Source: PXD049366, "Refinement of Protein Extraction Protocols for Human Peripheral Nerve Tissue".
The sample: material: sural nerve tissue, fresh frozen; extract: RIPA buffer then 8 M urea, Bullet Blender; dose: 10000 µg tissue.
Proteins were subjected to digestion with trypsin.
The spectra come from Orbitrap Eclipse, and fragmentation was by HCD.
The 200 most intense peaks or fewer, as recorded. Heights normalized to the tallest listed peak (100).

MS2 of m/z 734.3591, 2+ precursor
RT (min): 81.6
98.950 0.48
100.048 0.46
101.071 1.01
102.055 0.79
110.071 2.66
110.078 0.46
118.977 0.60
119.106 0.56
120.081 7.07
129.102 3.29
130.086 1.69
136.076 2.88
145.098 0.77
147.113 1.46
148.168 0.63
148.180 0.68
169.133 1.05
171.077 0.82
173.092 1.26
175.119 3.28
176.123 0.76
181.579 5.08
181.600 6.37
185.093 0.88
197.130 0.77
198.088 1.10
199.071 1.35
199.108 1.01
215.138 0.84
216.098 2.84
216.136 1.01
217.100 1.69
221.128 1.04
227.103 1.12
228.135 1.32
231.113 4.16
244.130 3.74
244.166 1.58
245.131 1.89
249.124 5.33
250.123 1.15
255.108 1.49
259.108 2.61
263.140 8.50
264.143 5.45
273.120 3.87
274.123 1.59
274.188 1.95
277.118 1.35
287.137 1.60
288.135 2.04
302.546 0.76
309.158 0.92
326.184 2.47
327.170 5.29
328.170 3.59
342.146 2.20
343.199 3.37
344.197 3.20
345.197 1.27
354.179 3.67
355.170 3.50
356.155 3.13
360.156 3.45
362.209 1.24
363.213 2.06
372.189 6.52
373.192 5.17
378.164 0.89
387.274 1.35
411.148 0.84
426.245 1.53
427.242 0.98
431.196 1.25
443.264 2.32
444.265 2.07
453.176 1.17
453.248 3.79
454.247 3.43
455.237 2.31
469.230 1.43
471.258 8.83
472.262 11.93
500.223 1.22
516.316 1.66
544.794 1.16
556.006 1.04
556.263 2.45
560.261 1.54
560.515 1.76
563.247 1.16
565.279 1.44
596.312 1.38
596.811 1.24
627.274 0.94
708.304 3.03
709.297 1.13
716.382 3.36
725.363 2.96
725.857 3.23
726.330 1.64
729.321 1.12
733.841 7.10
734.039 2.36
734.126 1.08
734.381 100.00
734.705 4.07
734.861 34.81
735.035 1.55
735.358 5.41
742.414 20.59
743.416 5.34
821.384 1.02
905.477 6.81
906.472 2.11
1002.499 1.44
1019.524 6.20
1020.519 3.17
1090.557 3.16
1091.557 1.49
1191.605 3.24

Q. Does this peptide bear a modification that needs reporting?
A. None to report.

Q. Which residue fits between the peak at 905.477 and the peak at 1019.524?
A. The gap is 114.047, which matches asparagine (N), residue mass 114.043.

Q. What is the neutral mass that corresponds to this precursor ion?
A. The calculation (m/z − 1.00728) × 2 returns 1466.704 Da.

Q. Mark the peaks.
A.
| m/z | ion |
|---|---|
| 175.119 | y1 +R |
| 274.188 | y2 +V |
| 387.274 | y3 +I |
| 516.316 | y4 +E |
| 742.414 | y6 +PE |
| 905.477 | y7 +Y |
| 453.248 | y7 2+ |
| 1019.524 | y8 +N |
| 1090.557 | y9 +A |
| 1191.605 | y10 +T |
| 596.312 | y10 2+ |
| 277.118 | b2 +EF |
| 378.164 | b3 +T |
| 563.247 | b5 +AN |
| 1002.499 | y8-NH3 |
| 259.108 | b2-H2O |
| 360.156 | b3-H2O |
| 431.196 | b4-H2O |
| 708.304 | b6-H2O |
| 709.297 | b6-NH3 |
| 102.055 | a1 |
| 249.124 | a2 |
| 725.363 | parent-H2O 2+ |
| 725.857 | parent-NH3 2+ |
| 287.137 | TAN internal |
| 469.230 | PEEI internal |
| 120.081 | immonium F |
| 136.076 | immonium Y |
| 176.123 | y1 M+1 |
| 596.811 | y10 2+ M+1 |
| 743.416 | y6 M+1 |
| 906.472 | y7 M+1 |
| 1020.519 | y8 M+1 |
| 1091.557 | y9 M+1 |

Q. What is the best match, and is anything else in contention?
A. EFTANYPEEIVR (0.99)

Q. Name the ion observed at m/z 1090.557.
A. The peak at m/z 1090.557 comes from y9, that is, the last 9 residues (ANYPEEIVR), charge 1+.

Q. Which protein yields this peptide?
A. ABC-type organic anion transporter ABCA8 (ABCA8, O94911), residues 115 to 126.

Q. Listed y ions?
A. y1, y2, y3, y4, y6, y7, y8, y9 and y10.